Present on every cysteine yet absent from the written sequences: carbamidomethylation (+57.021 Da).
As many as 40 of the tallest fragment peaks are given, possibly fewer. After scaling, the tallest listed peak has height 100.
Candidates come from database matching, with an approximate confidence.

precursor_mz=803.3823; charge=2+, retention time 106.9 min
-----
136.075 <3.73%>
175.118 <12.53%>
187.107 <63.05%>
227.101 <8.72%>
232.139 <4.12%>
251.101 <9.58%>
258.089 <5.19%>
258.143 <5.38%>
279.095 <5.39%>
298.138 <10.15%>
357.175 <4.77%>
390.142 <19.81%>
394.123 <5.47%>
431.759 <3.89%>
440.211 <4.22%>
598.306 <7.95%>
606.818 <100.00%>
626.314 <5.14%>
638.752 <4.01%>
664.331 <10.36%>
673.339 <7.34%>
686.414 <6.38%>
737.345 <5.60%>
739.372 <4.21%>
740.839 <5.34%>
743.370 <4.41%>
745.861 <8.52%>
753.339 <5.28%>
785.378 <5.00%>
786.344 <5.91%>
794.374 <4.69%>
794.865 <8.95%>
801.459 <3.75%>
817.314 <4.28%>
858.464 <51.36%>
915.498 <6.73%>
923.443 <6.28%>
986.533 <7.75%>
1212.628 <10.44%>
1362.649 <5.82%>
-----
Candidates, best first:
- DYDPEANKDNVLGR [strong]
Explained intensity: 51% | Bonds covered: 8 of 13 | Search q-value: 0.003 | Order not fixed by the main ion series: P4-E5, K8-L12
Marked peaks:
- y11^2+, 606.818
- y1, 175.118
- y11, 1212.628
- y12^2+, 664.331
- PEA internal, 298.138
- a2, 251.101
- p-17^2+, 794.865
- PE internal, 227.101
- y13^2+, 745.861
- y11-17^2+, 598.306
- y9, 986.533
- y8, 915.498
- y13-17^2+, 737.345
- b3, 394.123
- b2, 279.095
- p-18^2+, 794.374
- y2, 232.139
- y7, 801.459
- immonium Y, 136.075

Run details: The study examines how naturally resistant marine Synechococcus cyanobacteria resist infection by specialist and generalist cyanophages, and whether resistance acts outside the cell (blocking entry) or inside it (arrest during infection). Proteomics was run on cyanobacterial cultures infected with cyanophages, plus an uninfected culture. Recorded for this sample: organism: Synechococcus; treatment: cyanophage infection. The protein sample was treated with trypsin for digestion. Instrument and fragmentation method: Q Exactive, HCD.